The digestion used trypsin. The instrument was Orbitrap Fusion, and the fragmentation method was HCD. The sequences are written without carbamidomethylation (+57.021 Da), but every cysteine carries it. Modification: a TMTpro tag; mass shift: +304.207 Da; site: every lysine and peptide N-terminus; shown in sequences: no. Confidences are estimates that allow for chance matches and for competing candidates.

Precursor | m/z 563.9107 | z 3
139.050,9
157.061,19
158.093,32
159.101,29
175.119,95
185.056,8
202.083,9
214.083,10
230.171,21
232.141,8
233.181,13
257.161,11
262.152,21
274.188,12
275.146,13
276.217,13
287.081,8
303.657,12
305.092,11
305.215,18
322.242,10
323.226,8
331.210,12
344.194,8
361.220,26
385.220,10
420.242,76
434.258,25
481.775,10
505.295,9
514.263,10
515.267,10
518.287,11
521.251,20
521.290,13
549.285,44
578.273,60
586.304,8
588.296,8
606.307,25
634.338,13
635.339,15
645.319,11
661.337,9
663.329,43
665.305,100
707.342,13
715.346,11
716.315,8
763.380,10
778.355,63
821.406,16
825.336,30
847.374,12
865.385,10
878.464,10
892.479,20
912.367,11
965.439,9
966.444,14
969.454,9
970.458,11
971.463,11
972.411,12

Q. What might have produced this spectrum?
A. {"DEGGDSCSGCSVR": "99%"}

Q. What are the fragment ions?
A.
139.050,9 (?)
157.061,19 (?)
158.093,32 (y1-NH3)
159.101,29 (?)
175.119,95 (y1)
185.056,8 (?)
202.083,9 (?)
214.083,10 (?)
230.171,21 (?)
232.141,8 (?)
233.181,13 (?)
257.161,11 (y2-NH3)
262.152,21 (?)
274.188,12 (y2)
275.146,13 (?)
276.217,13 (?)
287.081,8 (CSG-H2O internal)
303.657,12 (?)
305.092,11 (CSG internal)
305.215,18 (whole tag)
322.242,10 (?)
323.226,8 (?)
331.210,12 (?)
344.194,8 (y3-NH3)
361.220,26 (y3)
385.220,10 (?)
420.242,76 (b1)
434.258,25 (?)
481.775,10 (?)
505.295,9 (?)
514.263,10 (?)
515.267,10 (?)
518.287,11 (?)
521.251,20 (y4)
521.290,13 (a2)
549.285,44 (b2)
578.273,60 (y5)
586.304,8 (?)
588.296,8 (b3-H2O)
606.307,25 (b3)
634.338,13 (?)
635.339,15 (?)
645.319,11 (b4-H2O)
661.337,9 (?)
663.329,43 (b4)
665.305,100 (y6)
707.342,13 (?)
715.346,11 (?)
716.315,8 (?)
763.380,10 (?)
778.355,63 (b5)
821.406,16 (?)
825.336,30 (y7)
847.374,12 (b6-H2O)
865.385,10 (b6)
878.464,10 (?)
892.479,20 (?)
912.367,11 (y8)
965.439,9 (?)
966.444,14 (?)
969.454,9 (?)
970.458,11 (?)
971.463,11 (?)
972.411,12 (?)

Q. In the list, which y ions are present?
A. y1, y2, y3, y4, y5, y6, y7 and y8.